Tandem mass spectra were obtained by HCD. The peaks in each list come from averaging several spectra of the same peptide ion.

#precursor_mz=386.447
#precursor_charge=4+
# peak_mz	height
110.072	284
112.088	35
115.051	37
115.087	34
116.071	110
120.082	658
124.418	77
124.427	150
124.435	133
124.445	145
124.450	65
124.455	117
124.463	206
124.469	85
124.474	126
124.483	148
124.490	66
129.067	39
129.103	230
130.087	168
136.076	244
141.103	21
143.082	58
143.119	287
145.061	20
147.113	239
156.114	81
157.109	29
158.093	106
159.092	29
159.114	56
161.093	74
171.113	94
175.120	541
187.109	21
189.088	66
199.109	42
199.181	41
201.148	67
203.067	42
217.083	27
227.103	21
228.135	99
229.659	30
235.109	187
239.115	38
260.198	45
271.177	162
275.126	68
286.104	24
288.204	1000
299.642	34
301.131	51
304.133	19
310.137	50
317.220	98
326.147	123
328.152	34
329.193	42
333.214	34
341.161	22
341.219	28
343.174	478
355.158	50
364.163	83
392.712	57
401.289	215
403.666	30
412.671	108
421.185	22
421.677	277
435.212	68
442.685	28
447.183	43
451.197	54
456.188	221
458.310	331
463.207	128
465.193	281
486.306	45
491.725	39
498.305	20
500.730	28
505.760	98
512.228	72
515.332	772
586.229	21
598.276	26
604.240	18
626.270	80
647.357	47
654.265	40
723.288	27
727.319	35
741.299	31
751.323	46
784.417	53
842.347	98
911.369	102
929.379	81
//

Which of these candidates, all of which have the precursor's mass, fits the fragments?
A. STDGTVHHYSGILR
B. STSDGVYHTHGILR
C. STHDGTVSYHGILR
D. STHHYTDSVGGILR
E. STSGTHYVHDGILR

Option D. Matching b and y ions: 7 for A, 7 for B, 8 for C, 17 for D and 7 for E.

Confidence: 99%
Labelled peaks: y1 = 175.120; y2 = 288.204; y3 = 401.289; y3++ = 201.148; y4 = 458.310; y4++ = 229.659; y5 = 515.332; b2 = 189.088; b3 = 326.147; b4 = 463.207; b5 = 626.270; b6 = 727.319; b6++ = 364.163; b7 = 842.347; b7++ = 421.677; b8 = 929.379; b8++ = 465.193; y1-H2O = 157.109; y1-NH3 = 158.093; y2-NH3 = 271.177; y5-NH3 = 498.305; b6-H2O++ = 355.158; b7-H2O++ = 412.671; b8-H2O = 911.369; b8-H2O++ = 456.188; a2 = 161.093; a4 = 435.212; a5 = 598.276; int. GG = 115.051; int. GI-CO = 143.119; int. SV-CO = 159.114; int. GI = 171.113; int. SV = 187.109; int. DS = 203.067; int. TD = 217.083; int. GGI = 228.135; int. TH = 239.115; int. HH = 275.126; int. HY = 301.131; int. GGIL = 341.219; Imm-H = 110.072; Imm-R-NH3 = 112.088; Imm-Y = 136.076